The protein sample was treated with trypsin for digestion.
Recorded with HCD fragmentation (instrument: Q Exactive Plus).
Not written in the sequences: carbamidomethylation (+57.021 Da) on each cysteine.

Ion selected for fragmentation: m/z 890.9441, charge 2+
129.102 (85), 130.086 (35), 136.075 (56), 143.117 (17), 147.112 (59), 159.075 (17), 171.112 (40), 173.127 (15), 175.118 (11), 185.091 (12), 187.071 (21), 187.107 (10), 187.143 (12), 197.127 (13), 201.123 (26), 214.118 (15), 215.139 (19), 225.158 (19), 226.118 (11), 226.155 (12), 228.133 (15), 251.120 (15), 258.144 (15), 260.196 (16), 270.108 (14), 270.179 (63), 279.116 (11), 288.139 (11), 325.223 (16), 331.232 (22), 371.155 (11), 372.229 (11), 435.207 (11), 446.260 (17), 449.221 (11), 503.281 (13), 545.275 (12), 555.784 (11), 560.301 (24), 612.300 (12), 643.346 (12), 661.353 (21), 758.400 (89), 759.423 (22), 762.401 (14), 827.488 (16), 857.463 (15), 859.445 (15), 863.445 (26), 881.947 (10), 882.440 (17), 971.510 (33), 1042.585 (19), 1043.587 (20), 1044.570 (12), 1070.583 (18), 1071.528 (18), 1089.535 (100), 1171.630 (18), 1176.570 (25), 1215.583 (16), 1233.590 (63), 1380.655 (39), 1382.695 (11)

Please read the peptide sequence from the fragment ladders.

The neutral mass is 1779.874 Da for the 2+ precursor at m/z 890.9441.

y ladder as read from the C-terminus, with water plus a proton (19.018) as the base:
y1 147.112: +128.094 = K
y2 260.196: +113.084 = L/I
y3 331.232: +71.036 = A
y4 446.260: +115.028 = tentatively D
y5 503.281: +57.021 = G
y6 560.301: +57.020 = G
y7 661.353: +101.052 = T
y8 762.401: +101.048 = T
y9 863.445: +101.044 = T
y11 1089.535: +226.090 = a gap, perhaps E + P
y12 1176.570: +87.035 = S
y13 1233.590: +57.020 = G
y14 1380.655: +147.065 = F
From the last y ion to the whole peptide (MH+): 400.23 = a gap, left open

b ladder, starting at 1.007 for a proton, read from the N-terminus:
b2 171.112: +170.105 = a gap, perhaps A + V, or G + L/I
b3 270.179: +99.067 = V

The complement of y 1380.655 lies 131.05 from b 270.179: M

These steps get as far as [170.105 Da]VMFGS[226.090 Da]TTTGG[115.028 Da]ALK, leaving the gaps open. L stands for leucine or isoleucine, which have the same mass.

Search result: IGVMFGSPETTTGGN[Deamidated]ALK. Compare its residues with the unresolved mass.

- IG: calculated 170.106, observed 170.105
- PE: calculated 226.095, observed 226.090
- N[Deamidated]: calculated 115.027, observed 115.028
The whole peptide comes to 1779.871 Da, against 1779.874 measured.

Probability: 98%
Peak identities: y1-H2O = 129.102, y1-NH3 = 130.086, a2 = 143.117, y1 = 147.112, int TG = 159.075, b2 = 171.112, int SP = 185.091, int N[Deamidated]A = 187.071, int MF-CO = 251.120, y2 = 260.196, b3 = 270.179, int MF = 279.116, y3 = 331.232, int GSPE = 371.155, int GVMF = 435.207, y4 = 446.260, y5 = 503.281, y11++ = 545.275, y6 = 560.301, y7-H2O = 643.346, y7 = 661.353, y8 = 762.401, y9 = 863.445, y11-H2O = 1071.528, y11 = 1089.535, y12 = 1176.570, y13-H2O = 1215.583, y13 = 1233.590, y14 = 1380.655